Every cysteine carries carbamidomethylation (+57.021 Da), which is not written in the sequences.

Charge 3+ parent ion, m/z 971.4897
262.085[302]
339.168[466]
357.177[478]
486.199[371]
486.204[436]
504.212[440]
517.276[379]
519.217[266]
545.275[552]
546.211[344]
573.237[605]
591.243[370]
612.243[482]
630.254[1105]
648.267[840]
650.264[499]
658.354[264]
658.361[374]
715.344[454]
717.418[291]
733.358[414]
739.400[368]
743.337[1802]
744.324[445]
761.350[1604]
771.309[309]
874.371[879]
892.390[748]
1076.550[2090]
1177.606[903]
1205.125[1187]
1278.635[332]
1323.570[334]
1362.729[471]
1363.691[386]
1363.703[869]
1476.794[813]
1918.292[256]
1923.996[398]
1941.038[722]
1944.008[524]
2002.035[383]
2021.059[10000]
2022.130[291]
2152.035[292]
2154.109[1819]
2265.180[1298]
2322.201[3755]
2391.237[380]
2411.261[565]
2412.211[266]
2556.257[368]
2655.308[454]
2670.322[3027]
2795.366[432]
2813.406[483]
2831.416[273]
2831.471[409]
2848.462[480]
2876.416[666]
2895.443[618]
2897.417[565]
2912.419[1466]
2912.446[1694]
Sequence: EINM(+15.99)SGIMPGNYIISVETQ(+0.98)TQTVNKK - fair, 80%; alternatively EINM(+15.99)SGIMPGNYIISVETQTQ(+0.98)TVNKK - speculative, 10%
Localization is not certain.
Protein match: T9SS C-terminal target domain-containing protein (D1632_17680, A0A3M7L6A9)
Residues: 251-276
Taxon: Chryseobacterium nematophagum
Measured neutral mass: 2911.447 Da
Labelled peaks, assuming the first: 262.085 is int(NM(+15.99)), 339.168 is b3-H2O, 357.177 is b3, 486.204 is b4-H2O, 504.212 is b4, 545.275 is int(PGNYI), 573.237 is b5-H2O, 591.243 is b5, 630.254 is b6-H2O, 648.267 is b6, 658.354 is int(PGNYII), 717.418 is y6, 733.358 is a7, 743.337 is b7-H2O, 744.324 is b7-NH3, 761.350 is b7, 874.371 is b8-H2O, 892.390 is b8, 1076.550 is y19++, 1177.606 is y10, 1205.125 is y22++, 1278.635 is y23++, 1323.570 is b12, 1363.703 is y12, 1476.794 is y13, 1923.996 is y17, 2021.059 is y18, 2265.180 is y20, 2322.201 is y21, 2391.237 is y22-H2O, 2556.257 is y23, 2670.322 is y24, 2912.446 is precursor

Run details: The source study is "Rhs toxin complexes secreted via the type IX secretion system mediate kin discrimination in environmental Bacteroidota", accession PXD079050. The biological material was derived from Chryseobacterium nematophagum. The sample: material: culture supernatant (secreted proteins); genotype: wild type; time: overnight culture; extract: TCA precipitation. The protease here was trypsin. The peptides were measured on timsTOF HT.